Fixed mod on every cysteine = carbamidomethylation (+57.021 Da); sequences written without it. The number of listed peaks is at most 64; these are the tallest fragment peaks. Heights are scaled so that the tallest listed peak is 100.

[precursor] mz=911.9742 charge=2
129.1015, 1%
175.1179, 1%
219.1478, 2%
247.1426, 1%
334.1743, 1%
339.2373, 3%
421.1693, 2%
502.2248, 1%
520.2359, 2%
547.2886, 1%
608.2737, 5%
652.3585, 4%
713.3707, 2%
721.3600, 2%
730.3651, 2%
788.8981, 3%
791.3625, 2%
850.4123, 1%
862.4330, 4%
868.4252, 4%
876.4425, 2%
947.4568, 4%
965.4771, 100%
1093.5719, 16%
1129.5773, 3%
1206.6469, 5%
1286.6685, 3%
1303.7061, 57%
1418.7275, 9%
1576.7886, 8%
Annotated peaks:
- y1+ +R, 175.1179
- y6+, 608.2737
- y7+ +I, 721.3600
- y8+ +F, 868.4252
- y9+ +P, 965.4771
- y10+ +K, 1093.5719
- y10++, 547.2886
- y11+ +L, 1206.6469
- y12+ +P, 1303.7061
- y12++, 652.3585
- y13+ +D, 1418.7275
- y15+ +SA, 1576.7886
- y15++, 788.8981
- y16++ +F, 862.4330
- b2+ +VF, 247.1426
- b3+ +S, 334.1743
- b5+ +AD, 520.2359
- b7+ +PL, 730.3651
- y8-H2O+, 850.4123
- y9-H2O+, 947.4568
- y12-NH3+, 1286.6685
- b5-H2O+, 502.2248
- a2+, 219.1478
- int(PLK), 339.2373
- int(FSAD), 421.1693
Peptide call: VFSADPLKPFIGGGFDR
Reliability: 99%
Modified residues: none | Intensity explained: 96% | Measured neutral mass: 1821.934 Da

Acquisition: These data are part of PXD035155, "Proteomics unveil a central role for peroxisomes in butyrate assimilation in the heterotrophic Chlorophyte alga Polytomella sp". Sample: Polytomella sp. SAG 198.80. Conditions of this sample: strain: SAG 198.80; material: cells; medium: HAP medium with acetate (1 gC/L); time: exponential growth phase. The peptides result from digestion with trypsin. The mass spectrometer was Q Exactive HF.